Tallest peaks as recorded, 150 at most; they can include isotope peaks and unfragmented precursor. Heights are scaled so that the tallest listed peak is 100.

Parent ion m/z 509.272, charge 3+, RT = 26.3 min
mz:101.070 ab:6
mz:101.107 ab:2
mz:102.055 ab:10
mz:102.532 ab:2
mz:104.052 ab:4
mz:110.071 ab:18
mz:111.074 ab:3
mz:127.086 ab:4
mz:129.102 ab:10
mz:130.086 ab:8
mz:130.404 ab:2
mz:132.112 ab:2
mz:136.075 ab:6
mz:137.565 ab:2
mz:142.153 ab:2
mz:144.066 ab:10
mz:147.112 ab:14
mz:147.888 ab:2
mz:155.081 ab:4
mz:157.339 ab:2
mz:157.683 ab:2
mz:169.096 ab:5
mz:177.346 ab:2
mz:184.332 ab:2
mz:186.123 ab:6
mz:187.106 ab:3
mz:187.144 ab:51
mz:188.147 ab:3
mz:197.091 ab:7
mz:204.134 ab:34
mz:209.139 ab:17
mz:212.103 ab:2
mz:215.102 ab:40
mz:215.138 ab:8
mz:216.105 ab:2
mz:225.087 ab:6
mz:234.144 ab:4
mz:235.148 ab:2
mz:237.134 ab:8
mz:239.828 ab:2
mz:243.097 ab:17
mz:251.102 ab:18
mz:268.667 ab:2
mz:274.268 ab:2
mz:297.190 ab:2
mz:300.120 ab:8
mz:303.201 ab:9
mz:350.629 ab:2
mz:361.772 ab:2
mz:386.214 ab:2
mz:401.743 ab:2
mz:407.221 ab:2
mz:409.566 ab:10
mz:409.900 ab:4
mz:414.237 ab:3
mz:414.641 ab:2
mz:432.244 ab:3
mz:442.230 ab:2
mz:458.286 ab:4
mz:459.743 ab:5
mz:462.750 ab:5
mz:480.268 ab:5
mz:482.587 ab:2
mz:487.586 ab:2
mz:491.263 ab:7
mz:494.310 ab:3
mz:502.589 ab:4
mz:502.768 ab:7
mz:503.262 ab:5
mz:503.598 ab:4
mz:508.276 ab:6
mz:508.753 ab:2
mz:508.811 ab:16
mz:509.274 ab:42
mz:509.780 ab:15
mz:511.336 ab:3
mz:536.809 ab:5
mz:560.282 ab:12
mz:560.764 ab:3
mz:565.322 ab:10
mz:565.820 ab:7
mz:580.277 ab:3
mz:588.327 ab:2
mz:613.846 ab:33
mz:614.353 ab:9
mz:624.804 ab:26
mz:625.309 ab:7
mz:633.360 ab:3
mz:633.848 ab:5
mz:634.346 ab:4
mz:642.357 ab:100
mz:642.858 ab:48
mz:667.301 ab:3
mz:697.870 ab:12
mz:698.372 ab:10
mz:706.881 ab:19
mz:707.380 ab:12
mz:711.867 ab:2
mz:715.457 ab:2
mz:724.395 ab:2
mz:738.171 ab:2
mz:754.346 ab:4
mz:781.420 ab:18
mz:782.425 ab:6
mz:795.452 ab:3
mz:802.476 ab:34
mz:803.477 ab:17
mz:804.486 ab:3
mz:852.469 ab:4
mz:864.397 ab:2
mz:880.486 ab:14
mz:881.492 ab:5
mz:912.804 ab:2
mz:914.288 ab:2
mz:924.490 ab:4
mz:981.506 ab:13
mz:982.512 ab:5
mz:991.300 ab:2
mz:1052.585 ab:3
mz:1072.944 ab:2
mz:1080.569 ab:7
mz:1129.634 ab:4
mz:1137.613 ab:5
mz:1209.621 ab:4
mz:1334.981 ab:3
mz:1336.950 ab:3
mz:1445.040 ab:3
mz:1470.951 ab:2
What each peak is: 147.112 = y1, 204.134 = y2, 303.201 = y3, 432.244 = y4, 588.327 = y6, 480.268 = y9(2+), 536.809 = y10(2+), 1129.634 = y11, 565.322 = y11(2+), 613.846 = y12(2+), 409.566 = y12(3+), 642.357 = y13(2+), 706.881 = y14(2+), 243.097 = b2, 300.120 = b3, 129.102 = y1-18, 130.086 = y1-17, 186.123 = y2-18, 187.106 = y2-17, 414.237 = y4-18, 633.360 = y13-18(2+), 633.848 = y13-17(2+), 697.870 = y14-18(2+), 225.087 = b2-18, 215.102 = a2, 503.262 = precursor-18(3+), 509.274 = precursor(3+), 127.086 = int. GP-28, 155.081 = int. GP, 212.103 = int. GPG, 101.107 = Imm-K, 102.055 = Imm-E, 216.105 = a2 iso1, 409.900 = y12(3+) iso1, 503.598 = precursor-18(3+) iso1, 565.820 = y11(2+) iso1, 614.353 = y12(2+) iso1, 634.346 = y13-17(2+) iso1, 642.858 = y13(2+) iso1, 698.372 = y14-18(2+) iso1, 707.380 = y14(2+) iso1
Best hit: (ac)-AEGPGLNRTGVEVGK [99%]
Formula: C64H108N20O23
Calculated monoisotopic mass: 1524.7896 Da
Bond coverage: 11 of 14
From protein: Filamin-C (FLNC, Q14315)
Residues: 872-886
Observed mass: 1524.794 Da

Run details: Sample organism: Homo sapiens. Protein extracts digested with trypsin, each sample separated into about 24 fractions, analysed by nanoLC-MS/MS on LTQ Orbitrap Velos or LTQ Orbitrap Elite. Enzyme used for proteolysis: trypsin. Spectra were acquired by HCD fragmentation.